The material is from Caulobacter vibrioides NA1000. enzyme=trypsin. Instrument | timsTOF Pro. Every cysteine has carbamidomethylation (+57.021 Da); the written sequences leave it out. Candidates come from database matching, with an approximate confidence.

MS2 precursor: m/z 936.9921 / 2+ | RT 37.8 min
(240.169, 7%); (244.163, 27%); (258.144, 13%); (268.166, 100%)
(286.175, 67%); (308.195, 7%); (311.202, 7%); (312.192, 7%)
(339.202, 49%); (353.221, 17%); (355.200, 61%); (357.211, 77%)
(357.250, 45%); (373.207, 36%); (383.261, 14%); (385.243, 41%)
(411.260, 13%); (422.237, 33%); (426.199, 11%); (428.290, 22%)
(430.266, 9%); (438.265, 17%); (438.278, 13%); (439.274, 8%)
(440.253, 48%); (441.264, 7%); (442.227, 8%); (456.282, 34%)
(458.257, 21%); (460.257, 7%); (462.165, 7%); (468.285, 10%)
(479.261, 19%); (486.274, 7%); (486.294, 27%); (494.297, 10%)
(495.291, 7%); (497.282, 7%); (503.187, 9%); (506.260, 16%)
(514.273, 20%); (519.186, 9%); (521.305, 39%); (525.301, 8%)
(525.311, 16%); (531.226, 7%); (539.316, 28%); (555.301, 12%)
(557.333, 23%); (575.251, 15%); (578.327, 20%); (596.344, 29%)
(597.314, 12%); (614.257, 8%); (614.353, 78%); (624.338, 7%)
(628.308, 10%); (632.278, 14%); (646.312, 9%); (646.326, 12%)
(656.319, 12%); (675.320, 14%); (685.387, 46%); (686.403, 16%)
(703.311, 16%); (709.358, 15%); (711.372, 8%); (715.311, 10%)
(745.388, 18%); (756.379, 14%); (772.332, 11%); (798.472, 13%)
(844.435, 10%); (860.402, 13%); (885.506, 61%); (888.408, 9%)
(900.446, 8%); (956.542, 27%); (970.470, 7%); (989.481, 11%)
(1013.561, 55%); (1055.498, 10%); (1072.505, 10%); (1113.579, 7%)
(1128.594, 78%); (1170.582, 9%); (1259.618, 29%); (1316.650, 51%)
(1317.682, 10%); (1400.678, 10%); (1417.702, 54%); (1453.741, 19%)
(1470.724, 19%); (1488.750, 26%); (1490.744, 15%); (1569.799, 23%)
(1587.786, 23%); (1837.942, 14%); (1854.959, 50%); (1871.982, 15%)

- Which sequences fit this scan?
  VSVVATGMDGASIAQIEPK (high, 99%)

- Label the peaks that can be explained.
  y2 (244.163) | b3-H2O (268.166) | b3 (286.175) | y3-H2O (355.200) | int(SVVA) (357.211) | a4 (357.250) | y3 (373.207) | b4 (385.243) | b5-H2O (438.265) | int(AQIE) (442.227) | b5 (456.282) | y4-H2O (468.285) | y4 (486.294) | b6-H2O (539.316) | b6 (557.333) | b7-H2O (596.344) | y5-NH3 (597.314) | b7 (614.353) | y6 (685.387) | y14++ (709.358) | b8 (745.388) | y7 (798.472) | b9 (860.402) | y8 (885.506) | y9 (956.542) | b11-H2O (970.470) | y10 (1013.561) | y11 (1128.594) | b13-H2O (1170.582) | b14 (1259.618) | y13 (1316.650) | y14-NH3 (1400.678) | y14 (1417.702) | y15-H2O (1470.724) | y15 (1488.750) | y16-H2O (1569.799) | y16 (1587.786)

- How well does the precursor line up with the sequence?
  Using the theoretical m/z of 936.9904, one obtains an error of +1.8 ppm.

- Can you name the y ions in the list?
  y2, y3, y4, y6, y7, y8, y9, y10, y11, y13, y14, y15 and y16.

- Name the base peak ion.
  m/z 268.166 is identified as b3-H2O, representing the first 3 residues (VSV), charge 1+ after loss of water.

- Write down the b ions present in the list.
  b3, b4, b5, b6, b7, b8, b9 and b14.